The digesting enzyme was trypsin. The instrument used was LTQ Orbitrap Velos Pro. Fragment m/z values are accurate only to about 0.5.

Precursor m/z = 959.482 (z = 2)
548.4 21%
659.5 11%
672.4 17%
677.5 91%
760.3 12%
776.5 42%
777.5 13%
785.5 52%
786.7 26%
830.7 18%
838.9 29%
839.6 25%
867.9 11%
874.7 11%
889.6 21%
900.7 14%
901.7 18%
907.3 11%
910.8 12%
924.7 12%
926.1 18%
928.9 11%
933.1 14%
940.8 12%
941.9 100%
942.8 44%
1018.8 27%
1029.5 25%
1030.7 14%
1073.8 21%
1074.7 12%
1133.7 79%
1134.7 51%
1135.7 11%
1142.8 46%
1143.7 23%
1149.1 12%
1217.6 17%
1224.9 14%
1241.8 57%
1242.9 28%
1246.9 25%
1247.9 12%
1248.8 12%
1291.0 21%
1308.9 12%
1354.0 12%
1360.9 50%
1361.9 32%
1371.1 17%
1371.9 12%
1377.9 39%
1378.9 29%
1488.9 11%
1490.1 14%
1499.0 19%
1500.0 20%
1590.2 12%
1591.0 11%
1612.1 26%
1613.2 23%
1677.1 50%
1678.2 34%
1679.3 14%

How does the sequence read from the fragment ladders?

The precursor ion (m/z 959.482, charge 2+) has a neutral mass of 1916.949 Da.

Starting from water plus a proton (19.018), the y series reads from the C-terminus:
y? 548.4: +529.4 = a gap that this step does not resolve
y? 677.5: +129.1 = E
y? 776.5: +99.0 = V
y? 889.6: +113.1 = L/I
y? 1018.8: +129.2 = E
y? 1133.7: +114.9 = D
y? 1246.9: +113.2 = L/I
y? 1360.9: +114.0 = N
y? 1488.9: +128.0 = K/Q
y? 1590.2: +101.3 = T
y? 1677.1: +86.9 = S
The last y ion falls 240.9 short of MH+, which corresponds to tentatively K/Q + L/I, order unknown

b series, reading in from the N-terminus, initial value a proton (1.007):
b? 785.5: +784.5 = a gap that this step does not resolve
b? 900.7: +115.2 = D
b? 1029.5: +128.8 = E
b? 1142.8: +113.3 = L/I
b? 1241.8: +99.0 = V
b? 1371.1: +129.3 = E
b? 1499.0: +127.9 = K/Q
b? 1612.1: +113.1 = L/I
(MH+ - H2O) less the final b ion: 287.8 = tentatively C(+57.02) + K/Q, order unknown

Result: [240.9]ST(K/Q)NLDELVE(K/Q)L[287.8], incomplete where a mass is shown. I and L are not distinguished.

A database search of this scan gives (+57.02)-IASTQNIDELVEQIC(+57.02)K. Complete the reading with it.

240.9: (+57.02)-IA, 241.143 by calculation
287.8: C(+57.02)K, 288.126 by calculation
Whole peptide: calculated 1916.951 Da, measured 1916.949.

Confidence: 90%
Peak annotations:
548.4: y4
659.5: y5-H2O
677.5: y5
776.5: y6
777.5: y6 iso1
785.5: b7
786.7: b7 iso1
874.7: y15^2
889.6: y7
900.7: b8
1018.8: y8
1029.5: b9
1030.7: b9 iso1
1133.7: y9
1134.7: y9 iso1
1142.8: b10
1143.7: b10 iso1
1224.9: b11-NH3
1241.8: b11
1242.9: b11 iso1
1246.9: y10
1247.9: y10 iso1
1360.9: y11
1361.9: y11 iso1
1371.1: b12
1371.9: b12 iso1
1488.9: y12
1499.0: b13
1500.0: b13 iso1
1590.2: y13
1591.0: y13 iso1
1612.1: b14
1613.2: b14 iso1
1677.1: y14
1678.2: y14 iso1